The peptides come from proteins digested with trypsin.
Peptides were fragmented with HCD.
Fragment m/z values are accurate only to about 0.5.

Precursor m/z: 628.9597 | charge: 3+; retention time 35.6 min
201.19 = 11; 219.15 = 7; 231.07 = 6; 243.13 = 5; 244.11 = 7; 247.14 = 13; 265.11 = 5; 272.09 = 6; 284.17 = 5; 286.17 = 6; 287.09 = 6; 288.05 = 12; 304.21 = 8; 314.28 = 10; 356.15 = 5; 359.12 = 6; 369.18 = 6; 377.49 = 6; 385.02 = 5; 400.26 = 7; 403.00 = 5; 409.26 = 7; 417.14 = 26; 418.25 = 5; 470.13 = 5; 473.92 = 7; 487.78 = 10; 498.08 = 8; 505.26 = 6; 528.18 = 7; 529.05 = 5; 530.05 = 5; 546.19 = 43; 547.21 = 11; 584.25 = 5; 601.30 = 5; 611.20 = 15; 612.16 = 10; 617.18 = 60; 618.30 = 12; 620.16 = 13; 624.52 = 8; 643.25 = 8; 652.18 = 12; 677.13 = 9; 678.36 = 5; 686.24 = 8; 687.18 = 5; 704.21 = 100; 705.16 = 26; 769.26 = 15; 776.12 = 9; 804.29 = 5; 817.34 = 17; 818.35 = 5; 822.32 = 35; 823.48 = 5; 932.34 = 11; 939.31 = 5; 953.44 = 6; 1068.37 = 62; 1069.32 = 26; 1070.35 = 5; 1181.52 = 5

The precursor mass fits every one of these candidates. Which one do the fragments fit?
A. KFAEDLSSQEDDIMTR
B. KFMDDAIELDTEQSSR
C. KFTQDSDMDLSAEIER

Option C. The counts of b and y ions that match are 3 for A, 4 for B and 15 for C.

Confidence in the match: 99%
Peak labels:
- y2, 304.21
- y3, 417.14
- y4, 546.19
- y5, 617.18
- y6, 704.21
- y7, 817.34
- y7^2, 409.26
- y8, 932.34
- b4, 505.26
- b5, 620.16
- b7, 822.32
- b8, 953.44
- b9, 1068.37
- b10, 1181.52
- y2-NH3, 287.09
- y4-H2O, 528.18
- y6-H2O, 686.24
- b3-H2O, 359.12
- b7-H2O, 804.29
- y3+i, 418.25
- y4+i, 547.21
- y5+i, 618.30
- y6-H2O+i, 687.18
- y6+i, 705.16
- y7+i, 818.35
- b7+i, 823.48
- b9+i, 1069.32